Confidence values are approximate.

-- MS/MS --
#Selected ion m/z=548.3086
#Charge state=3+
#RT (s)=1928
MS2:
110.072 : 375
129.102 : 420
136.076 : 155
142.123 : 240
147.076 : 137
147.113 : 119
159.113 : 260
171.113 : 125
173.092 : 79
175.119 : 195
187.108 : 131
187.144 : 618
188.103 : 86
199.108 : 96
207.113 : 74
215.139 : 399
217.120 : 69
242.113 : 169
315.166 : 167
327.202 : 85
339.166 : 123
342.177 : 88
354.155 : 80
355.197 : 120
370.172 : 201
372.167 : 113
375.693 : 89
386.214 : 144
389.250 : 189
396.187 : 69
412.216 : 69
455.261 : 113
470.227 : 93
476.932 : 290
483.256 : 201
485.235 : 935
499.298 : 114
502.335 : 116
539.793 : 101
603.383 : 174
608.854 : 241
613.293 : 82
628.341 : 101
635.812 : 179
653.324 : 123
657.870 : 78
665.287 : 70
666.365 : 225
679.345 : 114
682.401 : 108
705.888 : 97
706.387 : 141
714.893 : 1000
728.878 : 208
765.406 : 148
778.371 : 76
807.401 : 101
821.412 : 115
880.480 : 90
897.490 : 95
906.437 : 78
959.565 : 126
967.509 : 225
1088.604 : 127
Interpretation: ITPDKENK(+114.04)TLTIR - 99%
Chemical formula: C70H123N21O24
Theoretical neutral mass: 1641.9050 Da
Precursor mass error: -0.6 ppm
Matched intensity: 35%
Cleavages seen: 9 of 12
Taxon: Phaffia rhodozyma
Precursor neutral mass: 1641.904 Da
Stretches of unproven order: I1-T2, N7-K8, T11-I12
Ion assignments: 175.119 [y1], 187.144 [a2], 215.139 [b2], 389.250 [y3], 470.227 [internal PDKE], 476.932 [y11+++], 502.335 [y4], 603.383 [y5], 608.854 [y9++], 666.365 [y10++], 705.888 [y11-H2O++], 706.387 [y11-NH3++], 714.893 [y11++], 959.565 [y7], 1088.604 [y8]

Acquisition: Sample organism: Phaffia rhodozyma. Sample details: strain: CBS 6938; genotype: wild type; material: cells; time: 12 h culture; extract: K-ε-GG ubiquitin remnant peptide enrichment. Digestion of the proteins employed trypsin. Mass spectrometer: Q Exactive HF-X. Fragmentation method: HCD.